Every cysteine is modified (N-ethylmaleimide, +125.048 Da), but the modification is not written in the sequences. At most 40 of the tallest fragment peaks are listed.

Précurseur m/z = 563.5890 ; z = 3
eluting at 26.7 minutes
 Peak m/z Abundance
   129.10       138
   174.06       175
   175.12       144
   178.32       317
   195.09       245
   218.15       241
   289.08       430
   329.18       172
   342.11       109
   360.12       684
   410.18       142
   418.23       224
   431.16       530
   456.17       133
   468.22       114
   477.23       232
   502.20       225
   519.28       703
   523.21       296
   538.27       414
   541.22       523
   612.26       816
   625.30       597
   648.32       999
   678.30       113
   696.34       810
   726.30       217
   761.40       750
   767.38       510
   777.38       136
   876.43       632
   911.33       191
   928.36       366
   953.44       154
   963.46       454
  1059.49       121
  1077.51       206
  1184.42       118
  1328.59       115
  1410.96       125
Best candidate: GHAGSMANSDLETAEAK (99%)
Mods: none
Theoretical neutral mass: 1687.7472 Da
Share of listed intensity explained: 56%
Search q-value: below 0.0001
Peptide ends: one end was not made by the enzyme
Ions assigned:
648.32,y_6
612.26,b_7
761.40,y_7
519.28,y_5
876.43,y_8
541.22,b_6
963.46,y_9
928.36,b_10
523.21,b_6-H2O
195.09,b_2
218.15,y_2
418.23,y_4
726.30,b_8
1077.51,y_10
911.33,b_10-NH3
329.18,y_3-H2O
410.18,b_5
129.10,y_1-H2O
456.17,b_10-NH3 2+
1059.49,y_10-H2O

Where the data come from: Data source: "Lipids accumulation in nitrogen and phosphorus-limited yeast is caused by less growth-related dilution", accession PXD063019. Species listed for the study: Yarrowia lipolytica and Rhodotorula toruloides. Sample conditions: strain: IFO0880; material: cells; method: label-free data-dependent acquisition, Orbitrap Fusion Lumos. Proteolysis: trypsin. Fragmentation by HCD.